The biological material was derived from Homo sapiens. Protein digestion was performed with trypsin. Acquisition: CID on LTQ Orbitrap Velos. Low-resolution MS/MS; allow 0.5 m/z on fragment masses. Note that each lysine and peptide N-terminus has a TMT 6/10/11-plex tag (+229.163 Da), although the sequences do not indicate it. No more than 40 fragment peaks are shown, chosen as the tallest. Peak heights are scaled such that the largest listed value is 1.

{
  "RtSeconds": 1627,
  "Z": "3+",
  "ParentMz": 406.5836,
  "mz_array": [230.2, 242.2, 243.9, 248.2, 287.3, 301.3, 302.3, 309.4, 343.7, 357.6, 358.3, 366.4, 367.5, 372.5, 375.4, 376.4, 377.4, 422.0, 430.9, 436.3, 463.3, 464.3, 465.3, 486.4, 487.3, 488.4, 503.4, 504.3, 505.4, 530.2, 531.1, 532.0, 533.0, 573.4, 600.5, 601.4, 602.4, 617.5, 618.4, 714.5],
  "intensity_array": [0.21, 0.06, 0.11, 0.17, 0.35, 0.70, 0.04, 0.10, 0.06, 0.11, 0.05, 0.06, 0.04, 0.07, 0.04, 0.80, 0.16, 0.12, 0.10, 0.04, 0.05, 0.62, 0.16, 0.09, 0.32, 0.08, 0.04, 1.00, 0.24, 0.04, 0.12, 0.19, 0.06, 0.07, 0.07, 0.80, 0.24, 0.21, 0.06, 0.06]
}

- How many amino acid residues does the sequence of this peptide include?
  Its length is 7 residues.

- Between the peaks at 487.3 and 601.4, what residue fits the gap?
  A residue mass of 114.0, that of asparagine (N), matches the observed gap of 114.1.

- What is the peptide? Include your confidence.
  QENIAGK
Certainty: 90%

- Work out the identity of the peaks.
  y4(2+) at 309.4 | y5(2+) at 366.4 | y1 at 376.4 | y1 M+1 at 377.4 | b6(2+) or y6-18(2+) at 422.0 | y6(2+) at 430.9 | y3-18 at 486.4 | b2 at 487.3 | b2 M+1 at 488.4 | y3 at 504.3 | y3 M+1 at 505.4 | a3 at 573.4 | y4-17 at 600.5 | b3 at 601.4 | b3 M+1 at 602.4 | y4 at 617.5 | y4 M+1 at 618.4